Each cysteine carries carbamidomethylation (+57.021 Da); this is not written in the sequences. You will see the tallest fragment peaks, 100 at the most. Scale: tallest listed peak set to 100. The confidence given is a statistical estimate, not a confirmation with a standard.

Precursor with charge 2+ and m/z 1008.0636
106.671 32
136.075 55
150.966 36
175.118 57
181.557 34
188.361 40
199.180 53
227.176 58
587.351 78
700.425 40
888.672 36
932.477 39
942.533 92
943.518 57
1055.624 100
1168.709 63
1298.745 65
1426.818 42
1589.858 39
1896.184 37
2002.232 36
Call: LLAEYQEILNQIGELIR (prob. 0.90)
PTMs: none | Theoretical neutral mass: 2014.1099 Da | Explained intensity: 55% | Cleavages seen: 7 of 16 | Observed mass: 2014.113 Da | Residues the ladder does not order: A3-E7, N10-Q11, G13-I16
Ions assigned: imm. Y 136.075; y1 175.118; a2 199.180; b2 227.176; y5 587.351; y6 700.425; y8 942.533; y9 1055.624; y10 1168.709

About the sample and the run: Protein digestion was performed with trypsin.